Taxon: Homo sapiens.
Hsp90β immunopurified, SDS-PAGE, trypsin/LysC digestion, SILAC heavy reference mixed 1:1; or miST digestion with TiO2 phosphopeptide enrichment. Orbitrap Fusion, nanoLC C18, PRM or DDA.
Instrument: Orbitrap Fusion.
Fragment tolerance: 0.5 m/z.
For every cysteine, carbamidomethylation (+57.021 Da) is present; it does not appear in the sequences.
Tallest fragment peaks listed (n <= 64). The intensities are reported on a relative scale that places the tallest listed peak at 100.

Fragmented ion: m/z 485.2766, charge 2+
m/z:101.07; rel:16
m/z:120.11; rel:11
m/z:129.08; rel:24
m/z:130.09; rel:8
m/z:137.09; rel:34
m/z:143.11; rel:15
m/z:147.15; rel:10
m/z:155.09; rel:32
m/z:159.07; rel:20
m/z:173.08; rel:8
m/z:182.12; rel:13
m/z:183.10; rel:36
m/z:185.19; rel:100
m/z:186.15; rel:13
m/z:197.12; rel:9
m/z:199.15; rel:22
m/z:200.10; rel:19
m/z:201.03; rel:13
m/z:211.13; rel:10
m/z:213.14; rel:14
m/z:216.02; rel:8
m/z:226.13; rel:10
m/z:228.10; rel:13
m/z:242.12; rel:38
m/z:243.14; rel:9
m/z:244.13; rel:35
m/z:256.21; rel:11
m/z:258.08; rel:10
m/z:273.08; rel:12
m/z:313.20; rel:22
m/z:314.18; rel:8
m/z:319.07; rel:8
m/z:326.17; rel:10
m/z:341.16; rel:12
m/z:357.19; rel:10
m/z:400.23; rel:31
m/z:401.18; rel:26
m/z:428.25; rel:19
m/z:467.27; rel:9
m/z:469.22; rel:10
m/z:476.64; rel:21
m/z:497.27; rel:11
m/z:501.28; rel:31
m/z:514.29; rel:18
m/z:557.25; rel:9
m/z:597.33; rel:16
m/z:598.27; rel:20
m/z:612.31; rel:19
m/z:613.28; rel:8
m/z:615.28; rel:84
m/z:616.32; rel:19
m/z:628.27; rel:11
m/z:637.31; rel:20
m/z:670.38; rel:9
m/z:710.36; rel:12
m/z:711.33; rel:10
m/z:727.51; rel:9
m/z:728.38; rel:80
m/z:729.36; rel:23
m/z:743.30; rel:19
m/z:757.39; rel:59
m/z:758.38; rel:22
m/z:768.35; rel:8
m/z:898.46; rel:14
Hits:
  AGLLNTSGTK[Label:13C(6)15N(2)] 99%
Modifications: a heavy SILAC label on K10
Chemical formula: C34[13C]6H72N10[15N]2O15
Theoretical neutral mass: 968.5382 Da
Precursor mass error: +0.5 ppm
Intensity explained: 40%
Backbone bonds with an ion: 9 of 9
Protein: Protein VAC14 homolog (VAC14, Q08AM6)
Neutral mass: 968.539 Da
Ion assignments:
y1	155.09
y2	256.21
y3	313.20
y4	400.23
y5	501.28
y6	615.28
y7	728.38
y9	898.46
b2	129.08
b3	242.12
b5	469.22
y1-H2O	137.09
y6-H2O	597.33
y6-NH3	598.27
y7-H2O	710.36
a2	101.07
y6+i	616.32
y7+i	729.36